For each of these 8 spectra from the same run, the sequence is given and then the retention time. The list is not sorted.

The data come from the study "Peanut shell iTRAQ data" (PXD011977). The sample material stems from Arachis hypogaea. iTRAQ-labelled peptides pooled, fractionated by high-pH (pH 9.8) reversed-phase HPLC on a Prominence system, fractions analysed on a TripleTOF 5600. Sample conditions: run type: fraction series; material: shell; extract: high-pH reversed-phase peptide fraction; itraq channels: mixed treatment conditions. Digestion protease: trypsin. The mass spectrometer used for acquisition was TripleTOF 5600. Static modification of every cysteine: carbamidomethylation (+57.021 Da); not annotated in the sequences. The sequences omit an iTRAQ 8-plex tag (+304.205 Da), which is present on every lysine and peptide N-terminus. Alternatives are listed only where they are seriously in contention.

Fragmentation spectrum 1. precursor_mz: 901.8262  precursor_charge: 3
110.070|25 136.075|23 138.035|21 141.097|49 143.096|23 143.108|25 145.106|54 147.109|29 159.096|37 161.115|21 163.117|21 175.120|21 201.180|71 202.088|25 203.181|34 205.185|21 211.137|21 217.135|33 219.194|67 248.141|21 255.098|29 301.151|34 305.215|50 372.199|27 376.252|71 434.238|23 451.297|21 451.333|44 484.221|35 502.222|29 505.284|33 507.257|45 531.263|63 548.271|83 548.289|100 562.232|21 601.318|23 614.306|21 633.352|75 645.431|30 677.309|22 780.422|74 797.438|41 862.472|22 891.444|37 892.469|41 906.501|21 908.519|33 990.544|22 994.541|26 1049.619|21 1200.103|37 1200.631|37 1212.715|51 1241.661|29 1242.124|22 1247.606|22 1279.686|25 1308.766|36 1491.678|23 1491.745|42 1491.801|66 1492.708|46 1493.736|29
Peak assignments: y(1)+ at 175.120 | cleaved tag at 305.215 | b(1)+ at 376.252 | b(2)+ at 505.284 | y(4)-NH3+ at 531.263 | y(4)+ at 548.289 | b(3)+ at 633.352 | b(4)+ at 780.422 | y(7)+ at 891.444 | y(8)+ at 990.544 | b(5)+ at 1212.715 | y(10)+ at 1247.606 | y(12)+ at 1491.745
Sequence: AEQFKPFEQVTLEPFER (99%)
Retention time: 43.9 min

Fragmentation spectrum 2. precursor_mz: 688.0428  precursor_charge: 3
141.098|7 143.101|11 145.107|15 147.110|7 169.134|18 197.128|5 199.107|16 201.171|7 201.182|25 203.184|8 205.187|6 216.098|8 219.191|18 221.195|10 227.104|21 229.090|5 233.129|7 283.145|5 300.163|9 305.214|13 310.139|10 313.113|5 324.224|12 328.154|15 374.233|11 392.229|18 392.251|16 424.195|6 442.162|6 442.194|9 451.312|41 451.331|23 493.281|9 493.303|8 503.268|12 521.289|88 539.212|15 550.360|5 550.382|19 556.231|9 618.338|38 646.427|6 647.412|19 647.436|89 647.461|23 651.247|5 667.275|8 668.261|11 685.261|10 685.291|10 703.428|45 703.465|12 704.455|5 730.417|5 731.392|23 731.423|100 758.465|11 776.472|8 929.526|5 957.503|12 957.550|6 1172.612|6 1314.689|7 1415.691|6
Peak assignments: int PV-CO at 169.134 | int PV at 197.128 | int EP-CO at 199.107 | int TN at 216.098 | int EP at 227.104 | int NN at 229.090 | cleaved tag at 305.214 | y(3)++ at 324.224 | b(1)+ at 392.251 | int PETN at 442.194 | y(1)+ at 451.312 | b(2)-H2O+ at 503.268 | b(2)+ at 521.289 | y(2)+ at 550.382 | int PETNN at 556.231 | b(3)+ at 618.338 | y(3)+ at 647.436 | a(4)+ at 703.428 | b(4)+ at 731.423 | y(4)-H2O+ at 758.465 | y(4)+ at 776.472 | a(6)+ at 929.526 | b(6)+ at 957.503 | b(8)+ at 1172.612 | y(9)-NH3+ at 1314.689 | b(10)+ at 1415.691
Sequence: SEPIPETNNEPVK (99%)
Retention time: 10.1 min

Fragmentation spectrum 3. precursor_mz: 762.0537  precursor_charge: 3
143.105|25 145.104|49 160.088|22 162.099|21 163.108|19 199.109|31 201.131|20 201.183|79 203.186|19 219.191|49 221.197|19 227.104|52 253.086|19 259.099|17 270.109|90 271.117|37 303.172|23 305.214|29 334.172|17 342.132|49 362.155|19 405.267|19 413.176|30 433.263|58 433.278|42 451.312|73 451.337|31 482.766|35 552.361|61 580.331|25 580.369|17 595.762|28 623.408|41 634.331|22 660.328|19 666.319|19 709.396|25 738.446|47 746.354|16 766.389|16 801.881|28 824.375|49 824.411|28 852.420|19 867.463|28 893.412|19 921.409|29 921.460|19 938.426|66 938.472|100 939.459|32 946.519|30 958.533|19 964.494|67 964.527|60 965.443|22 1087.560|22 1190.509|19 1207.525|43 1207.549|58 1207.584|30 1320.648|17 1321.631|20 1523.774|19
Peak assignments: int PGD at 270.109 | cleaved tag at 305.214 | int PED at 342.132 | b(1)+ at 433.278 | y(1)+ at 451.312 | y(6)++ at 482.766 | y(2)+ at 552.361 | b(2)+ at 580.331 | y(3)+ at 623.408 | b(3)+ at 709.396 | b(4)+ at 824.411 | y(5)+ at 867.463 | b(5)-NH3+ at 921.409 | y(6)-H2O+ at 946.519 | y(6)+ at 964.527 | b(8)-NH3+ at 1190.509 | b(8)+ at 1207.549 | b(9)+ at 1320.648
Sequence: QFEDNPGDLPEDATK (99%)
Retention time: 19.2 min

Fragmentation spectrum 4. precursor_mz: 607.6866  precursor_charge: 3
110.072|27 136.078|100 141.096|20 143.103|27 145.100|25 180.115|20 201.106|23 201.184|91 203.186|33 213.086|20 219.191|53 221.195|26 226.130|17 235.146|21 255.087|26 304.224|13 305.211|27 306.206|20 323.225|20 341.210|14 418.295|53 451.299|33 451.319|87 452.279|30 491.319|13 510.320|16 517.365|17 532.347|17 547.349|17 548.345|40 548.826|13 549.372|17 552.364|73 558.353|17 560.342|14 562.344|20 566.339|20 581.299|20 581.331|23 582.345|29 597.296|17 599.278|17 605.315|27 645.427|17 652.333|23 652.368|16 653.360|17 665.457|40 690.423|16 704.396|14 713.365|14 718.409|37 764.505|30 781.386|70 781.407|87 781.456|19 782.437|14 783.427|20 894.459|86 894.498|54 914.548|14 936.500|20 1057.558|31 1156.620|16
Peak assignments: Y immonium at 136.078 | y(1)+ at 451.319 | b(1)+ at 452.279 | y(2)+ at 552.364 | b(2)+ at 581.331 | b(3)+ at 652.368 | y(3)+ at 665.457 | y(4)+ at 764.505 | b(4)+ at 781.407 | b(5)+ at 894.498 | b(6)+ at 1057.558 | b(7)+ at 1156.620
Sequence: FEAEIYVLTK (99%)
Retention time: 49.0 min

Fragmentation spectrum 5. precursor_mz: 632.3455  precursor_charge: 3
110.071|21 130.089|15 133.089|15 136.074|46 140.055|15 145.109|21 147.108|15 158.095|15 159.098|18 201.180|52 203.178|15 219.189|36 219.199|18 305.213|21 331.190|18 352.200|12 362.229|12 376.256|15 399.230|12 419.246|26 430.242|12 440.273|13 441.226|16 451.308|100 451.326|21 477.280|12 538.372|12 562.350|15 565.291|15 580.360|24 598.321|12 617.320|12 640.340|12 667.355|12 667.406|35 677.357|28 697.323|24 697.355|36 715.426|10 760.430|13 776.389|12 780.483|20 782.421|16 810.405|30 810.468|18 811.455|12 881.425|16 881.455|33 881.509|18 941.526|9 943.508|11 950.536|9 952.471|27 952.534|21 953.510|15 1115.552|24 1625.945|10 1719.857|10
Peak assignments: Y immonium at 136.074 | cleaved tag at 305.213 | b(1)+ at 362.229 | y(9)+++ at 419.246 | y(1)+ at 451.326 | y(2)-H2O+ at 562.350 | y(2)+ at 580.360 | y(3)+ at 667.406 | y(10)-NH3++ at 677.357 | b(4)+ at 697.355 | y(4)+ at 780.483 | b(6)+ at 881.455 | b(8)+ at 1115.552
Sequence: GYDGLAAYLSEK (99%)
Retention time: 37.4 min

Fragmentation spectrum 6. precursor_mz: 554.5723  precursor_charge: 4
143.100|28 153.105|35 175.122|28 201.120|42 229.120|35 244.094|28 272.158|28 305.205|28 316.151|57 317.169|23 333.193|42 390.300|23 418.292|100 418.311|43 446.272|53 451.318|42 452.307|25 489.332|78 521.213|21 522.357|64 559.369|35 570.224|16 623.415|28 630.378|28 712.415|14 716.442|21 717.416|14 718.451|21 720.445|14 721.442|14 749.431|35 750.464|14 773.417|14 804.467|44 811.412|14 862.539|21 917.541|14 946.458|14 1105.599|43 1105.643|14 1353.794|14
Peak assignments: a(1)+ at 390.300 | b(1)+ at 418.292 | y(1)+ at 451.318 | b(2)+ at 489.332 | y(2)+ at 522.357 | y(3)+ at 623.415 | b(5)+ at 862.539 | b(7)+ at 1105.599 | y(9)+ at 1353.794
Sequence: LAPYIQDIFNITAK (99%)
Retention time: 58.2 min

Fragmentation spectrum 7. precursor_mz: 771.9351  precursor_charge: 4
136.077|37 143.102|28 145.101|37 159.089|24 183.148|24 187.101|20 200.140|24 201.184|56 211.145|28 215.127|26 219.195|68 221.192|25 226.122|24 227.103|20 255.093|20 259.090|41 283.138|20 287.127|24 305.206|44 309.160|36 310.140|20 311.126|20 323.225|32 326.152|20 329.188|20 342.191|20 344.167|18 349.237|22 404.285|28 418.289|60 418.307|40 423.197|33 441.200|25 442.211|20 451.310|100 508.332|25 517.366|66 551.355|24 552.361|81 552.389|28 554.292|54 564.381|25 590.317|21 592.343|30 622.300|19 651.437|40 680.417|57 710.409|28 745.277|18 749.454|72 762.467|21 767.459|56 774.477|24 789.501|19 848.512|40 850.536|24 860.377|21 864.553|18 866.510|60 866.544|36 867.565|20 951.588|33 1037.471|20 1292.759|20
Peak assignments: Y immonium at 136.077 | b(1)+ at 418.289 | y(1)+ at 451.310 | b(2)+ at 517.366 | y(2)+ at 552.361 | int PGATNI at 554.292 | y(3)+ at 651.437 | b(3)+ at 680.417 | b(4)-H2O+ at 749.454 | y(4)-NH3+ at 762.467 | b(4)+ at 767.459 | b(5)-H2O+ at 848.512 | y(5)+ at 850.536 | b(5)+ at 866.544 | y(6)+ at 951.588 | y(9)+ at 1292.759
Sequence: LVYSVPGATNILEMPLMTAQVTK (99%)
Retention time: 56.2 min

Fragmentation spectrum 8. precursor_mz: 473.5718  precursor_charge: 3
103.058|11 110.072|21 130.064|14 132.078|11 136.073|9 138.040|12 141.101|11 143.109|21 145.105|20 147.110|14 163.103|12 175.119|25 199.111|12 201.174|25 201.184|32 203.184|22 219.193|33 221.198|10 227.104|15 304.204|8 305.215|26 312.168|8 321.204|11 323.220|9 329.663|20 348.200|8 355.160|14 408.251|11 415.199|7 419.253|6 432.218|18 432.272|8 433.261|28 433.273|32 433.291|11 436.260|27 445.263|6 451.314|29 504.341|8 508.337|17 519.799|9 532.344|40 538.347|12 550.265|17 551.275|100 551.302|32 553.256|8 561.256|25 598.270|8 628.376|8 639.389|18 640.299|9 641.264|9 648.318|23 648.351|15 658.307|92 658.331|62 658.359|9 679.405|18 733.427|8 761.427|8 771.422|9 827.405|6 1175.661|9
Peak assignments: y(1)+ at 175.119 | y(5)++ at 329.663 | int PEQ at 355.160 | a(1)+ at 408.251 | y(3)-NH3+ at 415.199 | y(3)+ at 432.218 | b(1)+ at 436.260 | b(2)+ at 551.275 | y(4)+ at 561.256 | y(5)-H2O+ at 640.299 | y(5)+ at 658.307 | b(4)+ at 761.427
Sequence: MDPLPEQER (99%)
Retention time: 12.8 min